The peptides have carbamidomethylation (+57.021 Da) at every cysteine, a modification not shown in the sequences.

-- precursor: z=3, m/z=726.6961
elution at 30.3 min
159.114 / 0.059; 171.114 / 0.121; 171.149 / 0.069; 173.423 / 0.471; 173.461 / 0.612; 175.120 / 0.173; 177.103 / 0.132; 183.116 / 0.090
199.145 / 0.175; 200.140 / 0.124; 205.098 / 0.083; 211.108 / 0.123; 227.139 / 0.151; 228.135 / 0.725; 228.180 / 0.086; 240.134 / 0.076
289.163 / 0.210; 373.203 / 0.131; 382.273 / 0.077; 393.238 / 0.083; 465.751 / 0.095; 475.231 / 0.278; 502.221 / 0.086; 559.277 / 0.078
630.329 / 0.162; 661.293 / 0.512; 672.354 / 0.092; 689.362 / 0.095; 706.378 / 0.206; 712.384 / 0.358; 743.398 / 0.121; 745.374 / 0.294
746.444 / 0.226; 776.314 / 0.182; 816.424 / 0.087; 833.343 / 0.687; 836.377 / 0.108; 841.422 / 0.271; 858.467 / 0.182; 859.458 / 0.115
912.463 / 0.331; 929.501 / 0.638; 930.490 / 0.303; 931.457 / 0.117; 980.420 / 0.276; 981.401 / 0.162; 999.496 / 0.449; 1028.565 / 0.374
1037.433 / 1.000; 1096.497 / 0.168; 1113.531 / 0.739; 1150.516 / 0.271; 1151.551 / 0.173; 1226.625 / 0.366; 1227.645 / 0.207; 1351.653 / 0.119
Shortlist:
  SVLKDSDIAVLGFGDGEGENR: confident, 99%
Mass error: +2.9 ppm | Explained intensity: 44% | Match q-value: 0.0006 | Taxon: Fusobacterium nucleatum | Precursor neutral mass: 2177.066 Da | Residues the ladder does not order: S1-D7, G16-E17, G18-E19
What each peak is: y1 = 175.120, y2 = 289.163, y4 = 475.231, y6 = 661.293, y7 = 776.314, y8 = 833.343, y9 = 980.420, y10 = 1037.433, y11 = 1150.516, b7 = 745.374, b8 = 858.467, b9 = 929.501, b10 = 1028.565, b8-NH3 = 841.422, b9-NH3 = 912.463, a2 = 159.114, int AV = 171.114, int GF-CO = 177.103, int GF = 205.098

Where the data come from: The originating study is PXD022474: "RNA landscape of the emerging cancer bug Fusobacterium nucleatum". Material from Fusobacterium nucleatum subsp. nucleatum ATCC 23726 was analysed. Recorded for this sample: strain: ATCC 23726. Digestion enzyme: trypsin. The measurements used Orbitrap Fusion as the mass spectrometer and HCD for fragmentation.